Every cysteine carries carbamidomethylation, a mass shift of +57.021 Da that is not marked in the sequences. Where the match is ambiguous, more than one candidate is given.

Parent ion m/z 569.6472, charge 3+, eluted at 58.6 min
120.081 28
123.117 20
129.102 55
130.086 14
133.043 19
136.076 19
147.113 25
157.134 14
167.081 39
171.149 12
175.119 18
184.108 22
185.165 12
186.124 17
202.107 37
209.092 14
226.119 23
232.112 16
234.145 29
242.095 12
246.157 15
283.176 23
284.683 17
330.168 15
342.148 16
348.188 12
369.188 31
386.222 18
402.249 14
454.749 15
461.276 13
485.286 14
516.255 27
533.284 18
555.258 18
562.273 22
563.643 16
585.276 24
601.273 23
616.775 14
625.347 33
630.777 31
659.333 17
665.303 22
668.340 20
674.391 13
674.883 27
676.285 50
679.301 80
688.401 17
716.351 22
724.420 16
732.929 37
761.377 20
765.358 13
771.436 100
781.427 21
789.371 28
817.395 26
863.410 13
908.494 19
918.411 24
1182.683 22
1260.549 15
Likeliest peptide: QMVVDIIHPGVANVSK
Estimated probability: 99%
Molecular formula: C75H127N21O22S; Calculated monoisotopic mass: 1705.9185 Da; Intensity explained: 32%; Bonds covered: 8 of 15; Taxon: Ectocarpus siliculosus; Neutral mass: 1705.920 Da; Order not shown by the fragments: Q1-M2, D5-I7, G10-V14
Fragment matches: y8 = 771.436; y1-H2O = 129.102; y12 2+ = 625.347; y2 = 234.145; y13 2+ = 674.883; y1 = 147.113; b7-H2O = 781.427; b6-H2O = 668.340; y9 = 908.494; b5-H2O = 555.258; y8 2+ = 386.222; p-H2O 3+ = 563.643; y14 2+ = 724.420; a2 = 232.112; b3-NH3 = 342.148; y9 2+ = 454.749; y1-NH3 = 130.086; y7 = 674.391; b2-H2O = 242.095

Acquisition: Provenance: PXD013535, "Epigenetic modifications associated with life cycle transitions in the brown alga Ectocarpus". Species: Ectocarpus siliculosus. Experimental condition: strain: Ec32; material: histones from isolated nuclei; extract: acid-extracted histones, SDS-PAGE gel band, protease digest. Digestion enzyme: trypsin. MS2 spectra: HCD, acquired on Q Exactive HF-X.